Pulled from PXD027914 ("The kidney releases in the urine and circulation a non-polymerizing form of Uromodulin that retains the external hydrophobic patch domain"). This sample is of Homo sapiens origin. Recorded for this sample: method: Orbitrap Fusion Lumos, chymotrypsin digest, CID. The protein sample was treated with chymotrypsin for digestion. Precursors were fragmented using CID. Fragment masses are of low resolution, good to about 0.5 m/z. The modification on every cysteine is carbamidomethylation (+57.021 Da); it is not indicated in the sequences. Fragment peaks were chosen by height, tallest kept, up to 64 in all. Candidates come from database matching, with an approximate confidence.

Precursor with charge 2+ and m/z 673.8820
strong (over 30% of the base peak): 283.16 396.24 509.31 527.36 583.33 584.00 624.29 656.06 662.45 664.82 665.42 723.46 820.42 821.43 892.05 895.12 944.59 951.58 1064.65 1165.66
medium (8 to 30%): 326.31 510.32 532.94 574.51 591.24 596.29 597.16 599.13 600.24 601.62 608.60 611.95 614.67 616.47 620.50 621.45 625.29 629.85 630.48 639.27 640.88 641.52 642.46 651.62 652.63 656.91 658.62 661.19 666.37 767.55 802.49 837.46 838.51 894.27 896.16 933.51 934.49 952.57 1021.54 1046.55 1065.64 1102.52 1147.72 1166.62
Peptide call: LIVSNPVDILTY
Estimated confidence: 85%
Runners-up: IIVSNPVDILTY (confidence 10%)
Leucine and isoleucine cannot be told apart here.
Share of listed intensity explained: 48% | Neutral mass: 1345.749 Da
Peaks accounted for for the leading candidate:
283.16: y2
396.24: y3
509.31: y4
820.42: y7
1021.54: y9
326.31: b3
527.36: b5
838.51: b8
951.58: b9
1064.65: b10
1165.66: b11
802.49: y7-H2O
933.51: b9-H2O
1046.55: b10-H2O
1147.72: b11-H2O
624.29: y5 or b6
723.46: y6 or b7
664.82: precursor-H2O 2+
821.43: y7 iso1
952.57: b9 iso1
1065.64: b10 iso1
1166.62: b11 iso1